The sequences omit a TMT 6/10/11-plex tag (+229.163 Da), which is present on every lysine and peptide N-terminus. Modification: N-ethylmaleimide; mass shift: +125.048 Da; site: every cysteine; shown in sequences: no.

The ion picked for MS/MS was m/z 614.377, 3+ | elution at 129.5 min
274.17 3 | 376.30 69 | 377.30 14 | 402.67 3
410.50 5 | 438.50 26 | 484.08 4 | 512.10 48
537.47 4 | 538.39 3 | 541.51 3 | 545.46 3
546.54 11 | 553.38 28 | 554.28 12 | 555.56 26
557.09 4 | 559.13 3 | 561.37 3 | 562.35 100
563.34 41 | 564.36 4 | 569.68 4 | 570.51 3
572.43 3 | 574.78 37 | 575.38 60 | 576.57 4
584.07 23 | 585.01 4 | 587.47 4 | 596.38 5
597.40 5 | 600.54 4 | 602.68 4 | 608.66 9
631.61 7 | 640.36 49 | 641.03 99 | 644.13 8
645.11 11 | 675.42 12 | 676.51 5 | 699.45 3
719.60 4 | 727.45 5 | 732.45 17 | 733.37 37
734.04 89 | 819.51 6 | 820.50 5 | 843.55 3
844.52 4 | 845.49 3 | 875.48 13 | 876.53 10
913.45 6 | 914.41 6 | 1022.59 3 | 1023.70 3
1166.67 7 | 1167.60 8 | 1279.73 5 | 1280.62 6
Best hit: LPLPPGAFSGLWK (99%)
Chemical formula: C85[13C]8H143N17[15N]2O19
Theoretical neutral mass: 1840.1017 Da
Source protein: Acyl-CoA synthetase short-chain family member 3, mitochondrial (Acss3, Q14DH7)
Taxon: Mus musculus
Measured neutral mass: 1840.109 Da
Stretches of unproven order: L1-L3, P5-G6
Annotated peaks: 376.30 y1 | 377.30 y1 isotope | 402.67 b6²⁺ | 438.50 b7²⁺ | 512.10 b8²⁺ | 546.54 b9-H2O²⁺ | 553.38 b3 | 554.28 b3 isotope | 555.56 b9²⁺ | 562.35 y2 | 563.34 y2 isotope | 574.78 b10-H2O²⁺ | 584.07 b10²⁺ | 596.38 y9²⁺ | 608.66 precursor-H2O³⁺ | 640.36 b11²⁺ | 645.11 y10²⁺ | 675.42 y3 | 676.51 y3 isotope | 732.45 y4 | 733.37 b12²⁺ | 819.51 y5 | 875.48 b7 | 876.53 b7 isotope | 1022.59 b8 | 1166.67 b10 | 1279.73 b11

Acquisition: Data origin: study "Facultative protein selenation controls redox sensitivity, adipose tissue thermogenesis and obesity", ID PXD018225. Species: Mus musculus. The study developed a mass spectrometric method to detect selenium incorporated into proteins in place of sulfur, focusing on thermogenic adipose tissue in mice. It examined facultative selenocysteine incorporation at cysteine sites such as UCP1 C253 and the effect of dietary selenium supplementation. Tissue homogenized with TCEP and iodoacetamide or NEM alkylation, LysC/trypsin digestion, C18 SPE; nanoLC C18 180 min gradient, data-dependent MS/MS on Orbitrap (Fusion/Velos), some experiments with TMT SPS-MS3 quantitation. enzyme=trypsin. Instrument: LTQ Orbitrap Velos; fragmentation: CID. Expect fragment mass errors of up to 0.5 m/z.